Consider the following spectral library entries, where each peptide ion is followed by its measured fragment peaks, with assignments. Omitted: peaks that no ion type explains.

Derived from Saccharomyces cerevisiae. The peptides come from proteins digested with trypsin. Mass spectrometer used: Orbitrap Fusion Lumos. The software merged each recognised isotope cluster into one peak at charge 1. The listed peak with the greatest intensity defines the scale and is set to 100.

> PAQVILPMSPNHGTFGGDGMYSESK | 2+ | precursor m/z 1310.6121
200.104	2	int AQ
200.139	2	int QV-CO
228.134	4	int QV
234.145	6	y(2)
269.161	3	a(3)
297.157	84	b(3)
316.132	2	int PMS
341.219	5	int QVI
345.177	2	y(3)-H2O
368.230	16	a(4)
379.199	4	b(4)-NH3
396.225	82	b(4)
412.256	2	int AQVI
450.220	10	y(4)
481.314	20	a(5)
492.282	8	b(5)-NH3
509.309	56	b(5)
594.398	11	a(6)
605.365	6	b(6)-NH3
613.283	8	y(5)
622.393	21	b(6)
664.290	2	int PMSPNH
801.345	17	y(7)
916.375	2	y(8)
1030.417	8	y(10)
1177.486	9	y(11)
1278.534	5	y(12)
1285.676	5	b(12)
1302.107	5	p-NH3(2+)
1335.553	20	y(13)
1443.735	3	b(14)
1472.615	10	y(14)
1665.698	4	y(16)-H2O
1683.708	20	y(16)
1752.730	2	y(17)-H2O
1770.745	10	y(17)
1819.892	3	b(18)
1901.767	4	y(18)
1980.821	16	y(19)-H2O
1998.835	100	y(19)
2111.913	8	y(20)
2225.008	4	y(21)
2620.219	41	p
Confidence: 99%

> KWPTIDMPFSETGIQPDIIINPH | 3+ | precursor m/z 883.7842
213.087	15	int PD
229.101	6	int MP
235.119	15	y(2)-H2O
242.152	5	int IQ
253.130	46	y(2)
298.156	15	b(2)-NH3
314.150	6	int PFS-H2O
315.182	7	b(2)
326.172	19	int PDI
332.162	5	int PFS
367.173	21	y(3)
427.220	12	int PTID
439.257	14	int PDII
459.756	7	y(8)(2+)
480.258	28	y(4)
593.341	21	y(5)
666.383	10	int PDIIIN
706.426	13	y(6)
741.392	12	b(6)
821.449	8	y(7)
844.439	6	a(7)
872.435	33	b(7)
918.506	100	y(8)
1028.551	20	y(9)-H2O
1029.539	32	y(9)-NH3
1046.561	10	y(9)
1116.551	19	b(9)
1332.621	9	b(11)
1472.691	23	b(13)-H2O
1490.701	41	b(13)
1603.793	23	b(14)
Confidence: 99%

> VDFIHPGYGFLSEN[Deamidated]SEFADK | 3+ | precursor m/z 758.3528
187.108	10	a(2)
189.087	10	int SE-CO
199.071	4	int SE-H2O
201.124	6	int LS
215.103	12	b(2)
217.082	10	int SE
235.119	4	int HP
262.140	12	y(2)
314.099	4	int SEN[Deamidated]-H2O
332.109	5	int SEN[Deamidated]
333.177	20	y(3)
362.172	9	b(3)
398.220	11	int FIH
480.246	25	y(4)
513.247	7	int DFIH
522.235	5	int PGYGF
584.321	16	a(5)
609.289	9	y(5)
612.315	37	b(5)
696.321	34	y(6)
793.330	6	y(7)-H2O
811.350	70	y(7)
922.381	18	y(8)-H2O
929.452	10	b(8)
940.394	30	y(8)
958.477	5	a(9)
986.474	52	b(9)
1009.414	12	y(9)-H2O
1027.426	89	y(9)
1105.548	50	a(10)
1133.543	100	b(10)
1140.510	14	y(10)
1218.625	6	a(11)
1246.628	17	b(11)
1315.648	8	b(12)-H2O
1661.746	25	y(15)
2058.938	4	y(18)
2173.983	8	y(19)
Confidence: 98%

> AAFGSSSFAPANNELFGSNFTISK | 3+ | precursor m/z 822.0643
205.097	4	int FG
229.093	4	int NN
234.145	17	y(2)
244.093	5	int NE
283.140	10	int PAN
290.150	4	b(3)
347.171	3	b(4)
347.229	9	y(3)
358.137	4	int NNE
363.167	4	int NFT
397.184	12	int PANN
434.204	3	b(5)
448.277	12	y(4)
503.226	3	b(6)-H2O
526.226	34	int PANNE
590.258	4	b(7)-H2O
595.346	6	y(5)
608.268	4	b(7)
639.310	6	int PANNEL
709.391	6	y(6)
737.327	8	b(8)-H2O
755.337	7	b(8)
796.421	13	y(7)
808.365	13	b(9)-H2O
826.375	18	b(9)
853.442	76	y(8)
982.500	3	y(9)-H2O
994.461	3	b(11)
1000.512	100	y(9)
1108.510	5	b(12)
1113.596	40	y(10)
1222.550	6	b(13)
1242.637	7	y(11)
1351.596	11	b(14)
1356.682	4	y(12)
1621.789	7	y(15)-NH3
1638.813	11	y(15)
Confidence: 99%